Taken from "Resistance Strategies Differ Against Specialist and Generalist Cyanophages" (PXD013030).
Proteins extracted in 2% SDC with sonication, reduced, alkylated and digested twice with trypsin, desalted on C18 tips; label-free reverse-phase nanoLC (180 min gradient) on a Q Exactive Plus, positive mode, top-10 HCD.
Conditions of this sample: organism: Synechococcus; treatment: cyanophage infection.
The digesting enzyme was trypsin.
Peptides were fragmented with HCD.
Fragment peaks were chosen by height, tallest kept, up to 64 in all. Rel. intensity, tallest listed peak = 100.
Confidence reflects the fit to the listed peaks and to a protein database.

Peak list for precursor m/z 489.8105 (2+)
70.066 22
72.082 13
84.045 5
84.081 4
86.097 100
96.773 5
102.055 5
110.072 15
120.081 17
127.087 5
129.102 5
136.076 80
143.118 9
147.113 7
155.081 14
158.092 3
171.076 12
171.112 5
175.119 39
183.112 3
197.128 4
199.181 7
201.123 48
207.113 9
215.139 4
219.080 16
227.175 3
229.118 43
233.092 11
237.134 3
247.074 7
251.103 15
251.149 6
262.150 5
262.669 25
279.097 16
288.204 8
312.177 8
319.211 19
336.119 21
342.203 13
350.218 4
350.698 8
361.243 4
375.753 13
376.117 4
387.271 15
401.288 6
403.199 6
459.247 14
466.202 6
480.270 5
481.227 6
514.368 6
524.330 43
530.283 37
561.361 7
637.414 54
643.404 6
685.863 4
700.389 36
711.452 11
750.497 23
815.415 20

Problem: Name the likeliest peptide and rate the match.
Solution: DLILHVIR (confidence 0.99)

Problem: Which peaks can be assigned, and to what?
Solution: 72.082 is imm(V); 86.097 is imm(L/I); 110.072 is imm(H); 158.092 is y1-NH3; 175.119 is y1; 199.181 is int LI-CO; 201.123 is a2; 227.175 is int LI; 229.118 is b2; 237.134 is int HV; 251.149 is int LH; 262.669 is y4^2; 288.204 is y2; 319.211 is y5^2; 342.203 is b3; 350.218 is int LHV; 375.753 is y6^2; 387.271 is y3; 524.330 is y4; 637.414 is y5; 750.497 is y6

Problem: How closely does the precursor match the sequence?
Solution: The error is +4.3 ppm relative to the theoretical m/z of 489.8084.

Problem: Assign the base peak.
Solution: The peak at m/z 86.097 is imm(L/I): the immonium ion of leucine or isoleucine.

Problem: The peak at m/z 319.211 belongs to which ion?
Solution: m/z 319.211 = y5^2; the last 5 residues (LHVIR), charge 2+.